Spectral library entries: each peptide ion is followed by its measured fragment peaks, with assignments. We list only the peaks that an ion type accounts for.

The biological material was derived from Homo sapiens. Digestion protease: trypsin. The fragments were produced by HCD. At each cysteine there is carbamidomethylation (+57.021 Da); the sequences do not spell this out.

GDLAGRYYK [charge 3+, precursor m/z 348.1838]
(112.087 337) [imm. R-NH3] (129.103 3385) [y(1)-H2O] (130.087 2461) [y(1)-NH3] (136.076 1123) [imm. Y] (145.061 2103) [a(2)] (147.113 2409) [y(1)]
(157.134 1498) [LA-CO internal] (173.056 2014) [b(2)] (185.129 652) [LA internal] (201.124 4396) [DL-CO internal] (214.130 345) [GR internal] (229.119 736) [DL internal]
(285.168 1083) [AGR internal] (286.141 443) [b(3)] (310.177 676) [y(2)] (343.686 3463) [y(5)++] (377.194 366) [GRY internal] (379.204 10000) [y(6)++]
(435.746 3985) [y(7)++] (448.230 777) [AGRY internal] (473.240 374) [y(3)] (484.255 784) [y(8)-H2O++] (540.258 767) [GRYY internal] (669.339 1298) [y(5)-NH3]
(686.363 4722) [y(5)] (740.374 846) [y(6)-NH3] (757.401 5965) [y(6)]
How sure: 99%

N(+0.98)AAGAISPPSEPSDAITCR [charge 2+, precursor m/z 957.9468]
(159.076 826) [a(2)] (175.119 1042) [y(1)] (185.092 416) [SP internal] (187.072 489) [b(2)] (200.103 645) [AAG internal] (201.124 579) [IS internal]
(258.108 425) [b(3)] (271.140 506) [AAGA internal] (287.135 470) [a(4)] (315.129 990) [b(4)] (358.172 1630) [a(5)] (368.157 677) [b(5)-H2O]
(386.167 3521) [b(5)] (411.188 416) [PPSE internal] (436.199 360) [y(3)] (471.257 517) [a(6)] (499.252 512) [b(6)] (568.272 387) [b(7)-H2O]
(616.781 967) [y(11)++] (620.317 2131) [y(5)] (665.308 5317) [y(12)++] (919.429 3674) [y(8)] (1135.503 664) [y(10)] (1232.557 2213) [y(11)]
(1311.609 585) [y(12)-H2O] (1329.610 10000) [y(12)] (1398.637 558) [y(13)-H2O] (1416.641 7036) [y(13)] (1529.729 1448) [y(14)] (1657.790 375) [y(16)]
How sure: 99%

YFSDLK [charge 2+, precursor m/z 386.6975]
(120.081 2529) [imm. F] (129.102 1664) [y(1)-H2O] (130.086 919) [y(1)-NH3] (136.076 10000) [imm. Y] (147.113 1846) [y(1)] (203.066 206) [SD internal]
(235.107 149) [FS internal] (242.186 522) [y(2)-H2O] (260.197 4548) [y(2)] (283.144 4067) [a(2)] (311.139 730) [b(2)] (316.150 157) [SDL internal]
(332.123 592) [FSD-H2O internal] (350.134 1671) [FSD internal] (375.223 510) [y(3)] (444.244 154) [y(4)-H2O] (462.255 3994) [y(4)] (591.312 509) [y(5)-H2O]
(609.324 4453) [y(5)]
How sure: 99%

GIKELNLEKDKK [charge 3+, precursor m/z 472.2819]
(101.108 375) [imm. K] (102.055 1282) [imm. E] (129.102 10000) [y(1)-H2O] (130.086 1447) [y(1)-NH3] (143.118 6299) [a(2)] (147.113 2366) [y(1)]
(171.113 720) [b(2)] (187.108 585) [y(3)-NH3++] (244.129 446) [KD internal] (257.197 627) [y(2)-H2O] (275.208 2812) [y(2)] (372.227 413) [y(3)-H2O]
(390.237 645) [y(3)] (415.579 807) [y(10)+++] (428.253 483) [b(4)] (466.279 751) [precursor-H2O+++] (466.613 926) [precursor-H2O+++ isotope] (518.333 867) [y(4)]
(549.813 918) [y(9)-H2O++] (558.817 1093) [y(9)++] (570.817 974) [b(10)++] (613.862 681) [y(10)-H2O++] (614.358 1026) [y(10)-H2O++ isotope] (622.865 2847) [y(10)++]
(629.364 458) [y(5)-H2O] (647.372 1156) [y(5)] (655.382 811) [b(6)] (987.579 397) [y(8)]
How sure: 99%